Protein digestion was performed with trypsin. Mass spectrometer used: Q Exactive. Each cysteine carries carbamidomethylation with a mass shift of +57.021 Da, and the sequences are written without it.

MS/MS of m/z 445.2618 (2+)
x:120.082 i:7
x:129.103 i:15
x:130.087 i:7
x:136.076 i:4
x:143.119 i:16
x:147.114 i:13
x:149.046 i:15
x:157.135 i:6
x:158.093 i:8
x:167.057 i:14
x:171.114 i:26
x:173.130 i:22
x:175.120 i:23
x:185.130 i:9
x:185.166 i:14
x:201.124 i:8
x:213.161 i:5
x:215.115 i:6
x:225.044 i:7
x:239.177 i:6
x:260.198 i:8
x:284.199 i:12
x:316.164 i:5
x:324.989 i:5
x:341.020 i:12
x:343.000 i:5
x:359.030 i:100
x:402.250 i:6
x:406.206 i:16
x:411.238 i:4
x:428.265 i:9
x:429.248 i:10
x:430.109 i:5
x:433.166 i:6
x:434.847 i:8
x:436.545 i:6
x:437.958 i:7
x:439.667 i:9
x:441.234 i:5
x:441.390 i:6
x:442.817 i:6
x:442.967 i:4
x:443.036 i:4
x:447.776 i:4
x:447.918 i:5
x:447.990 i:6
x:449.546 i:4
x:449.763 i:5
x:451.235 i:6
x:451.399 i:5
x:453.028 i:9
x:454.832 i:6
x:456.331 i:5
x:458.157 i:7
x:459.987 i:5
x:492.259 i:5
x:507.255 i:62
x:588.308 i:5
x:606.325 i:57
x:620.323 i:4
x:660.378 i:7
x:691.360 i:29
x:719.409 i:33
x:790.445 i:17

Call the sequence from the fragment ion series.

The precursor has m/z 445.2618 and charge 2+, which gives a neutral mass of 888.509 Da.

For the y series, read from the C-terminus and start from water plus a proton (19.018):
y1 175.120: +156.102 = R
y? 406.206: +231.086 = a gap that may be A + C(+57.02) (this step gives no order)
y? 507.255: +101.049 = T
y? 606.325: +99.070 = V
y? 719.409: +113.084 = L/I
y? 790.445: +71.036 = A
From the last y ion to the intact peptide (MH+): 99.07 = V

Reading the b ions from the N-terminus, with a proton (1.007) as the start:
b2 171.114: +170.107 = a gap that may be A + V, or G + L/I (this step gives no order)
b3 284.199: +113.085 = L/I

Sequence with mass gaps: VALVT[231.086]R. L = Leu or Ile.

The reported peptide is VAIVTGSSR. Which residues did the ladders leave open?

- GSS: calculated 231.086, observed 231.086
Its calculated mass is 888.503 Da, and the precursor gives 888.509.

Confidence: secure, 99%
Ion assignments:
143.119: a2
158.093: y1-17
171.114: b2
175.120: y1
284.199: b3
406.206: y4
507.255: y5
588.308: y6-18
606.325: y6
719.409: y7
790.445: y8